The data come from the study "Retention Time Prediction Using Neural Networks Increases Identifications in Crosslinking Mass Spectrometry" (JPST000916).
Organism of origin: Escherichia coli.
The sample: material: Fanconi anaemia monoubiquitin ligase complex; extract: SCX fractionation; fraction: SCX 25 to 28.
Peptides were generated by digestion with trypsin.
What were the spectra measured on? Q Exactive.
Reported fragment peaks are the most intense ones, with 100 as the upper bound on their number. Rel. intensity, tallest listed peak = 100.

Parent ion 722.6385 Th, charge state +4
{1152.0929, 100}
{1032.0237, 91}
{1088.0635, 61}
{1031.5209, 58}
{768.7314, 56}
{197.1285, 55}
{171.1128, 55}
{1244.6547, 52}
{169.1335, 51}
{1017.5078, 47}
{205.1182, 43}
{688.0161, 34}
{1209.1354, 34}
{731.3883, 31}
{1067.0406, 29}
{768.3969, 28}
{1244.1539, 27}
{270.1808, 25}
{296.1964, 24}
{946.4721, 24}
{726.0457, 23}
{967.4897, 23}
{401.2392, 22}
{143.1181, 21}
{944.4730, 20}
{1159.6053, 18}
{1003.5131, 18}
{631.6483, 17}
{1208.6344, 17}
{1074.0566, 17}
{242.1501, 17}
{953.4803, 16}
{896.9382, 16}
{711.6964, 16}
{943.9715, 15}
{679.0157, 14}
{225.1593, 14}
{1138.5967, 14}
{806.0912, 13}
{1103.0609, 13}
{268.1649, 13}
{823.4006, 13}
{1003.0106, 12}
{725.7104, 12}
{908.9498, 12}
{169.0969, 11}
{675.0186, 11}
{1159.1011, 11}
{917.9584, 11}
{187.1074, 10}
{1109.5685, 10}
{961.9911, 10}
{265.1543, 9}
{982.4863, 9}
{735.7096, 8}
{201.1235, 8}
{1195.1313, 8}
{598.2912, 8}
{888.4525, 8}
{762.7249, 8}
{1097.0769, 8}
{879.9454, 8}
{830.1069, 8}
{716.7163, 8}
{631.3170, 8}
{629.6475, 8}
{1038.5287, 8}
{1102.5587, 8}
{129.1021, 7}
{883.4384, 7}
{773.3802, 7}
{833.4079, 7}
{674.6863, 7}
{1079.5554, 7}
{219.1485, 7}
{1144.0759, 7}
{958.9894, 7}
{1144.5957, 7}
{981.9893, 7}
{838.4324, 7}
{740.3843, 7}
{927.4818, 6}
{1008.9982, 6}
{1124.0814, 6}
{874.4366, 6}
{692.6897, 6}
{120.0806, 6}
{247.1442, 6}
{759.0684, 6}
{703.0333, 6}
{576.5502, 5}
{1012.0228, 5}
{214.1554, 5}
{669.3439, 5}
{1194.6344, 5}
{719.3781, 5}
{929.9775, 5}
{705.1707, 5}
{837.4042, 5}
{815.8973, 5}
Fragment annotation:
- 205.1182: y(2) +VS
- 401.2392: y(4) +PV
- 171.1128: b(2) +VA
- 270.1808: b(3) +V
- 874.4366: b(15)^2+
- 917.9584: b(16)^2+ +S
- 967.4897: b(17)^2+ +V
- 1031.5209: b(18)^2+ +Q
- 688.0161: b(18)^3+
- 1088.0635: b(19)^2+ +L
- 725.7104: b(19)^3+
- 1152.0929: b(20)^2+ +Q
- 768.3969: b(20)^3+
- 1208.6344: b(21)^2+ +I
- 806.0912: b(21)^3+
- 1244.1539: b(22)^2+ +A
- 187.1074: y(2)-18
- 908.9498: b(16)-18^2+
- 1079.5554: b(19)-17^2+
- 143.1181: a(2)
- 268.1649: int. APV
- 296.1964: int. PVV
- 120.0806: immonium F
- 726.0457: b(19)^3+ 13C
- 768.7314: b(20)^3+ 13C
- 1032.0237: b(18)^2+ 13C
- 1209.1354: b(21)^2+ 13C
- 1244.6547: b(22)^2+ 13C
Putative peptide: VAVFTLEEHEVARHESVQLQIAPVVS [90%]
Modifications: none | Calculated mass: 2886.5240 Da | Mass error: +0.3 ppm | Backbone bonds with an ion: 11 of 25 | Source protein: Methyl-accepting chemotaxis protein IV (tap, P07018) | Location: 508-533 | Taxon: Escherichia coli | Order not fixed by the main ion series: V1-A2, F4-E15, P23-V24, V25-S26